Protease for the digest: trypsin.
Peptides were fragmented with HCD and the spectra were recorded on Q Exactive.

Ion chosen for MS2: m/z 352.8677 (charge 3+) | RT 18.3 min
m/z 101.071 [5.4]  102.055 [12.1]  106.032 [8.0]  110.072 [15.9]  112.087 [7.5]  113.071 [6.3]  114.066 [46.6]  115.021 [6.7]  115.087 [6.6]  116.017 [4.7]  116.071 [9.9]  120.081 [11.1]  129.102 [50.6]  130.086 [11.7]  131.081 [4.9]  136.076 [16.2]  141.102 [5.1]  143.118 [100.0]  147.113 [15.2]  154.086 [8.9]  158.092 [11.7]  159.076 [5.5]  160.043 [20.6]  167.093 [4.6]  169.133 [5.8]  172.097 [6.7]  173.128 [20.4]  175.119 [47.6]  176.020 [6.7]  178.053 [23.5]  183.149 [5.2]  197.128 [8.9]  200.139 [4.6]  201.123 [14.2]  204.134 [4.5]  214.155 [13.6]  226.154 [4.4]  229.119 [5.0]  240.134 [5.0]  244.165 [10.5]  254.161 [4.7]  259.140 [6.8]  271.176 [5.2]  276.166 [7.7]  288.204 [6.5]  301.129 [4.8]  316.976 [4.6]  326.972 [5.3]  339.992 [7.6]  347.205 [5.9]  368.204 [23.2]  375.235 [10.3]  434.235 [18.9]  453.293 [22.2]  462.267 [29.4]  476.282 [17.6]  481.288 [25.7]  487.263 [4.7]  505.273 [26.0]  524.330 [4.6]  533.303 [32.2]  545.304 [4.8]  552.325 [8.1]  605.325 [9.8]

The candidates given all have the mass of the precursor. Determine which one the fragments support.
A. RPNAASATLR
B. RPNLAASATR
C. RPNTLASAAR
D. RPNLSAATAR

The answer is B. The b and y ion matches total 4 for A, 9 for B, 3 for C and 5 for D.

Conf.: near certain, 99%
Matched peaks:
175.119,y1
276.166,y2
347.205,y3
434.235,y4
505.273,y5
254.161,b2
368.204,b3
481.288,b4
552.325,b5
158.092,y1-NH3
259.140,y2-NH3
487.263,y5-H2O
453.293,a4
524.330,a5
112.087,immonium R-NH3